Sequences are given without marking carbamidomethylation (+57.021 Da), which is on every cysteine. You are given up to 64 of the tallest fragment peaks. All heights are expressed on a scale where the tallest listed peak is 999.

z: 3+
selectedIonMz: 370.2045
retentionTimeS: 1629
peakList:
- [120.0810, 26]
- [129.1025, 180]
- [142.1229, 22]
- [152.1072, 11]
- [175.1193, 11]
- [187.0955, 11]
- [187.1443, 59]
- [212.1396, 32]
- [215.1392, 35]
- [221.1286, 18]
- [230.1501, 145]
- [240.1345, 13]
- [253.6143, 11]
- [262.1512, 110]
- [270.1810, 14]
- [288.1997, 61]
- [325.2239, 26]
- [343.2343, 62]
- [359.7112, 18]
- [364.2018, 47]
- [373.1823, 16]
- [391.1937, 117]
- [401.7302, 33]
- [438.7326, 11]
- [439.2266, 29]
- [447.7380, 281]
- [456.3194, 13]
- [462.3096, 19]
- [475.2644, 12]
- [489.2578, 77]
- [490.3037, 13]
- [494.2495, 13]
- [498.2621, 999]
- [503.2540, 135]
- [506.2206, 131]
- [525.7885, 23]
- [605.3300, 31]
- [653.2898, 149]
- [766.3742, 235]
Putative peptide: LTKLFDESR (0.99)
Mods: none
Formula: C49H81N13O16
Calculated monoisotopic mass: 1107.5924 Da
Precursor error: -0.7 ppm
Cleavages seen: 8 of 8
Observed mass: 1107.592 Da
Residues whose order the peaks leave open: none
Peaks accounted for: 120.0810 imm(F); 175.1193 y1; 187.0955 y3-H2O^2; 187.1443 a2; 212.1396 TK-H2O internal; 215.1392 b2; 230.1501 TK internal; 253.6143 y4^2; 262.1512 y2; 325.2239 b3-H2O; 343.2343 b3; 359.7112 b6^2; 364.2018 p-H2O^3; 373.1823 y3-H2O; 391.1937 y3; 438.7326 y7-H2O^2; 439.2266 y7-NH3^2; 447.7380 y7^2; 456.3194 b4; 489.2578 y8-H2O^2; 490.3037 TKLF internal; 498.2621 y8^2; 506.2206 y4; 653.2898 y5; 766.3742 y6

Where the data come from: How were the ions fragmented? By HCD. The sample consists of synthetic peptides.